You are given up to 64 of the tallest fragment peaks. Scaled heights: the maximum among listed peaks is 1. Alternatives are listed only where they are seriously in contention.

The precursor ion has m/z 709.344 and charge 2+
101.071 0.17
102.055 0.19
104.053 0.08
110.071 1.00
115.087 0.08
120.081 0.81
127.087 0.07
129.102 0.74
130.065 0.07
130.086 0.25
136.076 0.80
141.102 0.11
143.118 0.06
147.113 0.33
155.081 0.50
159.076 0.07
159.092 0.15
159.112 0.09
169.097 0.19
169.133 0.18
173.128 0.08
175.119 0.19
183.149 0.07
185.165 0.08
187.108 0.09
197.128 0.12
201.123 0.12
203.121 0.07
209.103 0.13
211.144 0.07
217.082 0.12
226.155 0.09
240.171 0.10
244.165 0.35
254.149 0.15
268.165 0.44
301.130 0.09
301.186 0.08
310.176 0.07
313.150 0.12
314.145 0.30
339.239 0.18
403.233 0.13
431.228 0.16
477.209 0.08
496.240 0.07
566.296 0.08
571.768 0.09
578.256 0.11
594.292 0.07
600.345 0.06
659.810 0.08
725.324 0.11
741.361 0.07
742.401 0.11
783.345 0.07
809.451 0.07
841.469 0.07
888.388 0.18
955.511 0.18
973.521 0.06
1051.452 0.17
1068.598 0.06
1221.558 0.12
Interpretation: VPGLYYFTYHAS - almost certain
Mods: none
Molecular formula: C70H92N14O18
Calculated monoisotopic mass: 1416.6714 Da
Matched intensity: 45%
Bonds covered: 9 of 11
Protein: Complement C1q subcomponent subunit B (C1QB, P02746)
Position in protein: 164-175
Organism: Homo sapiens
Neutral mass: 1416.673 Da
Termini: one end was not made by the enzyme
Marked peaks: 110.071 = immonium H, 120.081 = immonium F, 136.076 = immonium Y, 159.076 = y2-18, 169.133 = a2, 197.128 = b2, 226.155 = a3, 254.149 = b3, 268.165 = int. PGL, 314.145 = y3, 431.228 = int. PGLY, 477.209 = y4, 578.256 = y5, 594.292 = int. PGLYY, 659.810 = y11^2, 725.324 = y6, 741.361 = int. PGLYYF, 888.388 = y7, 1051.452 = y8, 1221.558 = y10

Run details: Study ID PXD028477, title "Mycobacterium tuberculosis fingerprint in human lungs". Species listed for the study: Homo sapiens and Mycobacterium tuberculosis H37Rv. Enzymatic digestion was performed using trypsin. Which instrument? Q Exactive HF-X.